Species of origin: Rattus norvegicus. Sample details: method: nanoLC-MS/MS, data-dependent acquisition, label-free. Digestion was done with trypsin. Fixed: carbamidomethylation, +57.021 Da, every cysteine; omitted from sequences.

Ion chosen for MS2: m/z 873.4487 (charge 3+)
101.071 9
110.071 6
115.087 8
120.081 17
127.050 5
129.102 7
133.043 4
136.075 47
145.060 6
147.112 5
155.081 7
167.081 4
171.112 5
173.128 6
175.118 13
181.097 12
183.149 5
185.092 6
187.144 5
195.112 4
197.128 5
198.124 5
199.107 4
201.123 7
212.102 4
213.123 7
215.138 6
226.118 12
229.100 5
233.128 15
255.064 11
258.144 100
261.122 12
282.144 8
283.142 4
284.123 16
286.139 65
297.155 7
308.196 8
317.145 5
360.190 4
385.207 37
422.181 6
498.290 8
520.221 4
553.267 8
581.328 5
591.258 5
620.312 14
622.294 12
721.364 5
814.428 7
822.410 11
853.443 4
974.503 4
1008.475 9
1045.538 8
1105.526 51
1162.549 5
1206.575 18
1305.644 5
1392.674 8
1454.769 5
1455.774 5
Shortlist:
- GDIVLTQSPTTLSVTPGETVSLSCR - very high
Molecular formula: C110H188N30O41S
Calculated mass: 2617.3269 Da
Precursor mass error: -1.0 ppm
Explained intensity: 65%
Cleavages seen: 14 of 24
Organism: Rattus norvegicus
Neutral mass: 2617.324 Da
Peak assignments: Q immonium at 101.07, C(cam) immonium at 133.04, a_2 at 145.06, int. PG at 155.08, int. SP-H2O at 167.08, int. PT-CO at 171.11, int. LS-CO at 173.13, y_1 at 175.12, int. PT-H2O at 181.10, int. SP at 185.09, int. LT-CO at 187.14, int. LT-H2O at 197.13, int. PT at 199.11, int. LS at 201.12, int. LT at 215.14, a_3 at 258.14, int. PGE at 284.12, b_3 at 286.14, int. TQS at 317.15, b_4 at 385.21, y_3 at 422.18, b_5 at 498.29, y_10(2+) at 553.27, b_6-H2O at 581.33, y_5 at 622.29, y_6 at 721.36, b_8 at 814.43, y_7 at 822.41, y_9 at 1008.48, y_10 at 1105.53, y_11 at 1206.58, y_12 at 1305.64, y_13 at 1392.67